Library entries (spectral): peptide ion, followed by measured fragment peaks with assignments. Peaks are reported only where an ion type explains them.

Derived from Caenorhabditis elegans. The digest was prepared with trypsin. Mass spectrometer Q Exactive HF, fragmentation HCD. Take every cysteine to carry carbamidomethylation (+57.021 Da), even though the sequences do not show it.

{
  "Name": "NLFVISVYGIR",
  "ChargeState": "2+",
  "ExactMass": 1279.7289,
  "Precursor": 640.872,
  "peaks": [[120.081, 58, "immonium F"], [136.075, 1, "immonium Y"], [175.119, 11, "y1"], [183.113, 13, "internal IS-H2O"], [200.139, 100, "a2"], [201.124, 1, "internal IS"], [211.108, 1, "b2-NH3"], [213.161, 1, "internal VI"], [219.149, 12, "internal FV-CO"], [228.134, 46, "b2"], [233.164, 3, "internal LF-CO"], [247.144, 10, "internal FV"], [261.160, 4, "internal LF"], [288.201, 1, "y2"], [328.198, 2, "y3-NH3"], [345.226, 5, "y3"], [347.207, 4, "a3"], [357.190, 5, "b3-H2O"], [358.174, 7, "b3-NH3"], [360.228, 3, "internal LFV"], [375.203, 55, "b3"], [457.248, 1, "b4-NH3"], [474.272, 7, "b4"], [491.261, 4, "y4-NH3"], [508.287, 11, "y4"], [607.357, 8, "y5"], [694.388, 40, "y6"], [789.460, 1, "y7-H2O"], [807.471, 62, "y7"], [906.541, 52, "y8"], [1053.609, 56, "y9"]]
}
Match probability: 99%

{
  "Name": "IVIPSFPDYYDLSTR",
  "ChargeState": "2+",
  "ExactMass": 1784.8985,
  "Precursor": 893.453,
  "peaks": [[175.119, 5, "y1"], [185.165, 53, "a2"], [213.160, 100, "b2"], [314.150, 32, "internal PSF-H2O"], [332.159, 14, "internal PSF"], [476.282, 16, "y4"], [565.262, 9, "y9++"], [638.792, 6, "y10++"], [730.838, 6, "y12++"], [917.436, 25, "y7"], [1129.517, 85, "y9"], [1276.576, 8, "y10"], [1363.617, 8, "y11"], [1460.666, 82, "y12"]]
}
Match probability: 99%